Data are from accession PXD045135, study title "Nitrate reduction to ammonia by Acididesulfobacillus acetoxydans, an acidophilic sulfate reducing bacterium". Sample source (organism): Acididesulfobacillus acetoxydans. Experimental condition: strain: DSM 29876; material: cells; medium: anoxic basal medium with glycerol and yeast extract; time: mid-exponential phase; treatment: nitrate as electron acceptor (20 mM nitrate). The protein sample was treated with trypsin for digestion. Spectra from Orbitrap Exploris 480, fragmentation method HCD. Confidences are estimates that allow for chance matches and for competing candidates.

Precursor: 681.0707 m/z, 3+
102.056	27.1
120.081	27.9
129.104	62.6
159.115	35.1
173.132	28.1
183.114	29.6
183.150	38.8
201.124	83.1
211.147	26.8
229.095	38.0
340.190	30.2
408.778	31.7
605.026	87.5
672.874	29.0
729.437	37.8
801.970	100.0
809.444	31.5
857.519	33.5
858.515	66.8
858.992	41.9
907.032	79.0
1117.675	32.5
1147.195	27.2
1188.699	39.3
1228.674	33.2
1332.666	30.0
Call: EVPLETALALFKEGVGLVR
Confidence: fairly confident
Calculated mass: 2040.1619 Da; Explained intensity: 63%; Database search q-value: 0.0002; Taxon: Acididesulfobacillus acetoxydans; Observed mass: 2040.190 Da; Order not shown by the fragments: E1-V2, E5-L8, L10-F11, E13-R19
Marked peaks: a1+ (102.056), imm F (120.081), int. PL-CO (183.150), a2+ (201.124), int. PL (211.147), int. PLE (340.190), y17+++ (605.026), y7+ (729.437), y15++ (801.970), y8+ (857.519), y16++ (858.515), y17++ (907.032), y10+ (1117.675), y11+ (1188.699)